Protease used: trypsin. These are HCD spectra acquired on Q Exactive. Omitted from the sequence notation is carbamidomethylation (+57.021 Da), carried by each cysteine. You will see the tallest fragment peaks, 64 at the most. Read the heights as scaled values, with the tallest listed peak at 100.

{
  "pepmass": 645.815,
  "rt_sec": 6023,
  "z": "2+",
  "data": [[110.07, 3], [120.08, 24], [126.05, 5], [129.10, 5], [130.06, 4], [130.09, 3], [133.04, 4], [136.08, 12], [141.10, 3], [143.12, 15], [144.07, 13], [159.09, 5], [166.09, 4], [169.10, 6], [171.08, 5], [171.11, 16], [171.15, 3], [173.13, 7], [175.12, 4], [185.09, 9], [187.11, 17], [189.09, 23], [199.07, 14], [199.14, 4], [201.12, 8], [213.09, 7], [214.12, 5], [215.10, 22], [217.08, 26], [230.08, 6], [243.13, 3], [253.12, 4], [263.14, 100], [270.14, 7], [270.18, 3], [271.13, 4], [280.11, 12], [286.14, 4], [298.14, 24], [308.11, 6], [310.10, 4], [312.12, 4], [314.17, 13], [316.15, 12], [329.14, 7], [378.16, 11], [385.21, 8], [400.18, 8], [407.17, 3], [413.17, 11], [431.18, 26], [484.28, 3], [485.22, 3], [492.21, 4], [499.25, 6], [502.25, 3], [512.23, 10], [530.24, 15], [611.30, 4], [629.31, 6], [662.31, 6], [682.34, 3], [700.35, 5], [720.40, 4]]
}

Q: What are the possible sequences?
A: DTVDVVAVNDPF, 99%

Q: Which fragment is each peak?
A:
263.14 y2
431.18 b4
217.08 b2
298.14 b3-H2O
120.08 imm F
189.09 a2
215.10 VD internal
187.11 VD-CO internal
171.11 VA internal
530.24 b5
143.12 VA-CO internal
199.07 b2-H2O
314.17 VDV internal
316.15 b3
413.17 b4-H2O
378.16 y3
512.23 b5-H2O
185.09 DP-CO internal
400.18 AVND internal
385.21 DVVA internal
201.12 TV internal
173.13 TV-CO internal
329.14 VND internal
213.09 DP internal
629.31 b6
230.08 ND internal
662.31 y6
700.35 b7
214.12 VN internal
166.09 y1
611.30 b6-H2O
492.21 y4
199.14 VV internal
682.34 b7-H2O
502.25 a5
171.15 VV-CO internal
270.18 VVA internal

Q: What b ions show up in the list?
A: b2, b3, b4, b5, b6 and b7.